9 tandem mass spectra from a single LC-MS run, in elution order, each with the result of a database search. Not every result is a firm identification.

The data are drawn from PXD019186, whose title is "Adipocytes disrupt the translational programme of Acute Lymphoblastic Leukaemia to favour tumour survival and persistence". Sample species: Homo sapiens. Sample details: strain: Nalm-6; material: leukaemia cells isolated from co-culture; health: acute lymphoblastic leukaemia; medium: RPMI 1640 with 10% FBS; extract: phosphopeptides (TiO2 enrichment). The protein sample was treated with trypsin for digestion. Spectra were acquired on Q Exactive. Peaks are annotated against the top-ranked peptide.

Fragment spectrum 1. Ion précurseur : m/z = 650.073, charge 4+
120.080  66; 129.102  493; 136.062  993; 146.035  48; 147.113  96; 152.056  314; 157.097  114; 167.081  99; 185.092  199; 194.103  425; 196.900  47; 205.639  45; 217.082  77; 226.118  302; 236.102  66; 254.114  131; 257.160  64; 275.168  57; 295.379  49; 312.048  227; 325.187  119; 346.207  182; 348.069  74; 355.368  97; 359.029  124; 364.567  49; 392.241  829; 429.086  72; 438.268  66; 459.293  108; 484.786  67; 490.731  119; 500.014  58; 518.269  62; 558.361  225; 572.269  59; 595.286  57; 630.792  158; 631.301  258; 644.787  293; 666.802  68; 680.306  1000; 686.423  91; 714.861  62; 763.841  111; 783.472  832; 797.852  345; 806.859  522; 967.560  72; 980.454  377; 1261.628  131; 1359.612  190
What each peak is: 129.102 = y1-H2O | 147.113 = y1 | 157.097 = int. PS-CO | 167.081 = int. PS-H2O | 185.092 = int. PS | 217.082 = b2 | 226.118 = int. PQ | 257.160 = y2-H2O | 275.168 = y2 | 325.187 = int. PQV | 346.207 = y3 | 392.241 = y7 2+ | 438.268 = int. PQVL | 459.293 = y4 | 490.731 = b9-H3PO4 2+ | 558.361 = y5 | 644.787 = b11 2+ | 680.306 = b12 2+ | 686.423 = y6 | 763.841 = b14-NH3 2+ | 783.472 = y7 | 806.859 = b15-H2O 2+ | 967.560 = y9 | 980.454 = b9-H3PO4 | 1261.628 = b12-H3PO4 | 1359.612 = b12
Top hit: TDSQSVRHS[Phospho]PIAPSSPSPQVLAQK (confidence 0.40) or TDS[Phospho]QSVRHSPIAPSSPSPQVLAQK (confidence 0.35) or TDSQS[Phospho]VRHSPIAPSSPSPQVLAQK (confidence 0.20)
Neutral mass: 2596.263 Da

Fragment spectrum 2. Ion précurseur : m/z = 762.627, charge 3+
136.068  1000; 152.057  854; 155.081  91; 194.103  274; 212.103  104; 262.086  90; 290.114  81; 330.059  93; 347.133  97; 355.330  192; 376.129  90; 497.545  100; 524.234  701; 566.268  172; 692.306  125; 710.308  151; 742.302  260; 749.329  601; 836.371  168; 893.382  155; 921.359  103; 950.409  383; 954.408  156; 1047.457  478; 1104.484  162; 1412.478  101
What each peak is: 155.081 = int. GP | 212.103 = int. GGP | 262.086 = b2 | 376.129 = b4 | 524.234 = y13-H3PO4 2+ | 566.268 = y6 | 692.306 = y8-H3PO4 | 749.329 = y9-H3PO4 | 836.371 = y10-H3PO4 | 893.382 = y11-H3PO4 | 921.359 = b10 | 950.409 = y12-H3PO4 | 1047.457 = y13-H3PO4 | 1104.484 = y14-H3PO4
Top hit: NM[Oxidation]GGPYGGGNYGPGGSGGS[Phospho]GGYGGR (confidence 0.90)
Neutral mass: 2284.859 Da
Stretches of unproven order: N1-M2, P5-N10, Y11-S19, G20-R25

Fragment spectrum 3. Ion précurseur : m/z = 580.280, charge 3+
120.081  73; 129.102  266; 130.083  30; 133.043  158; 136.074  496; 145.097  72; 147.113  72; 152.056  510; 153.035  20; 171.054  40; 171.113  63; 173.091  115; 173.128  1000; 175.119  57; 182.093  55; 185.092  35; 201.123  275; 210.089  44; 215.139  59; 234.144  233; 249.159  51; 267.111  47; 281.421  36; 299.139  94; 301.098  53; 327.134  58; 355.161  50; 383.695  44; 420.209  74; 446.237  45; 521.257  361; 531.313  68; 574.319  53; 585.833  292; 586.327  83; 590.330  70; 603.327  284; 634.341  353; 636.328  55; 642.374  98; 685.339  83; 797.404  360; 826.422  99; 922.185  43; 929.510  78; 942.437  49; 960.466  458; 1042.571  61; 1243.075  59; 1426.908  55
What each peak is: 129.102 = y1-H2O | 136.074 = Imm-Y | 147.113 = y1 | 173.091 = y3-H2O 2+ | 215.139 = a2 | 234.144 = y2 | 420.209 = y4 | 521.257 = y5 | 634.341 = y6 | 797.404 = y7 | 942.437 = b7 | 960.466 = y8
Top hit: EIQKS[Phospho]IYYITGESK (confidence 0.90)
Neutral mass: 1737.818 Da
Stretches of unproven order: E1-I6, G11-E12

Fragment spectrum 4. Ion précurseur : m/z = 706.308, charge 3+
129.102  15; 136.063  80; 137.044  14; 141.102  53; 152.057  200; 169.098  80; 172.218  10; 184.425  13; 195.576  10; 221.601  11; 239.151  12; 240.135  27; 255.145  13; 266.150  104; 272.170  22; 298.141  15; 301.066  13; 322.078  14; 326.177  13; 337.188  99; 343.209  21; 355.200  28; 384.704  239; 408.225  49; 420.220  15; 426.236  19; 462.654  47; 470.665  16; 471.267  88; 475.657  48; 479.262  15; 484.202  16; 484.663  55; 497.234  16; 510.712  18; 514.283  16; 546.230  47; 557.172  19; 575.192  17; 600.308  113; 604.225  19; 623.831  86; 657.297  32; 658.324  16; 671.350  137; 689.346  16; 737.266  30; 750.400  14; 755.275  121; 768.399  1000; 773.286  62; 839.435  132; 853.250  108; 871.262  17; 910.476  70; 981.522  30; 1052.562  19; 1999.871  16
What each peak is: 141.102 = int. PA-CO | 169.098 = int. PA | 240.135 = int. PAA | 255.145 = y2-NH3 | 266.150 = int. PPA | 272.170 = y2 | 298.141 = int. PAE | 322.078 = b3 | 326.177 = y3-NH3 | 337.188 = int. PPAA | 343.209 = y3 | 384.704 = y7 2+ | 408.225 = int. PPAAA | 420.220 = y8 2+ | 471.267 = y4 | 479.262 = int. PPAAAA | 497.234 = int. PAEQA | 575.192 = b6-H3PO4 | 600.308 = y5 | 623.831 = y13 2+ | 671.350 = y6 | 750.400 = y7-H2O | 768.399 = y7 | 773.286 = b8-H3PO4 | 839.435 = y8 | 853.250 = b8-H2O | 871.262 = b8 | 910.476 = y9 | 981.522 = y10 | 1052.562 = y11
Top hit: GPS[Phospho]PSS[Phospho]PTPPAAAAPAEQAPR (confidence 0.70) or GPS[Phospho]PS[Phospho]SPTPPAAAAPAEQAPR (confidence 0.15) or GPS[Phospho]PSSPT[Phospho]PPAAAAPAEQAPR (confidence 0.05)
Neutral mass: 2115.902 Da

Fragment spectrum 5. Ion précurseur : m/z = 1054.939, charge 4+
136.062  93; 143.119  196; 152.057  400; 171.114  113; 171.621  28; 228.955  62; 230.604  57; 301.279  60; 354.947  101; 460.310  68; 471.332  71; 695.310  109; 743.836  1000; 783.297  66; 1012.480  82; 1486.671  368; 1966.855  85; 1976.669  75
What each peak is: 143.119 = a2 | 171.114 = b2 | 695.310 = y13 2+ | 743.836 = y14 2+ | 1486.671 = y14
Top hit: AVSDWIDEQEKGSSEQAES[Phospho]DNMDVPPEDDSKEGAGEQK (confidence 0.15) or AVSDWIDEQEKGSS[Phospho]EQAESDNMDVPPEDDSKEGAGEQK (confidence 0.15) or AVSDWIDEQEKGS[Phospho]SEQAESDNMDVPPEDDSKEGAGEQK (confidence 0.15) or AVS[Phospho]DWIDEQEKGSSEQAESDNMDVPPEDDSKEGAGEQK (confidence 0.15)
Neutral mass: 4215.727 Da

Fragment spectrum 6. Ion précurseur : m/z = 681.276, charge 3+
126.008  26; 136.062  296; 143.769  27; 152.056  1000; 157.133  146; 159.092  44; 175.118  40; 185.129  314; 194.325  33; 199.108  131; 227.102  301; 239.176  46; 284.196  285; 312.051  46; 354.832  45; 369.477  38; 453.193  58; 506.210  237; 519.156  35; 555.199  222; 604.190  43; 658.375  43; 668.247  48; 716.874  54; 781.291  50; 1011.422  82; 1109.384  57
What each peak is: 157.133 = a2 | 175.118 = y1 | 185.129 = b2 | 284.196 = b3 | 555.199 = y9-H3PO4 2+ | 604.190 = y9 2+ | 668.247 = y11-H3PO4 2+ | 781.291 = y13-H3PO4 2+ | 1109.384 = y9-H3PO4
Top hit: ALVVPEPEPDS[Phospho]DS[Phospho]NQER (confidence 0.90)
Neutral mass: 2040.806 Da
Stretches of unproven order: A1-L2, V4-E8, P9-E16

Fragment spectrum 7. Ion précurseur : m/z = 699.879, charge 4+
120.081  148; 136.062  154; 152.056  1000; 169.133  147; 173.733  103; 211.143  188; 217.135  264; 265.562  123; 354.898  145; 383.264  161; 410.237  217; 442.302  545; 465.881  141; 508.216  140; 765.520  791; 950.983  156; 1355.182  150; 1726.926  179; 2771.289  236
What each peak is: 383.264 = y7 2+ | 442.302 = y4 | 765.520 = y7
Top hit: EGSTQQLQTTS[Phospho]PKPLVQQPILPVVK (confidence 0.35) or EGS[Phospho]TQQLQTTSPKPLVQQPILPVVK (confidence 0.10) or EGSTQQLQTT[Phospho]SPKPLVQQPILPVVK (confidence 0.05) or EGSTQQLQT[Phospho]TSPKPLVQQPILPVVK (confidence 0.05)
Neutral mass: 2795.487 Da

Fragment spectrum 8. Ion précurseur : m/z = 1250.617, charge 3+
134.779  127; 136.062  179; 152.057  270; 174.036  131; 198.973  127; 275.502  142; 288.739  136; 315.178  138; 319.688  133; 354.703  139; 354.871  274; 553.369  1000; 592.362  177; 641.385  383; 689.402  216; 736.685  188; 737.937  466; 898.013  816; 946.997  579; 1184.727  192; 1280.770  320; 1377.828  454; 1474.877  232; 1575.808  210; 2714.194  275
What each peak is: 553.369 = y5 | 592.362 = y11 2+ | 689.402 = y13 2+ | 737.937 = y14 2+ | 898.013 = y18-H3PO4 2+ | 946.997 = y18 2+ | 1280.770 = y12 | 1377.828 = y13 | 1474.877 = y14
Top hit: KPSKYPLC[Carbamidomethyl]SADAAVS[Phospho]TTPPGS[Phospho]PPPPPPLPEPPVLK (confidence 0.15) or KPSKYPLC[Carbamidomethyl]SADAAVSTT[Phospho]PPGS[Phospho]PPPPPPLPEPPVLK (confidence 0.10) or KPS[Phospho]KYPLC[Carbamidomethyl]SADAAVSTTPPGS[Phospho]PPPPPPLPEPPVLK (confidence 0.10) or KPSKYPLC[Carbamidomethyl]S[Phospho]ADAAVSTTPPGS[Phospho]PPPPPPLPEPPVLK (confidence 0.10)
Neutral mass: 3748.829 Da

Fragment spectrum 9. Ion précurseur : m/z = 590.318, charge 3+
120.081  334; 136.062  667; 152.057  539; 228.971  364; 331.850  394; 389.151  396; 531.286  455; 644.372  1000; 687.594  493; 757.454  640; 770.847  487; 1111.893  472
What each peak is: 531.286 = y4 | 644.372 = y5 | 757.454 = y6
Top hit: AC[Carbamidomethyl]ANPAAGSVILLENLR (confidence 0.60)
Neutral mass: 1767.932 Da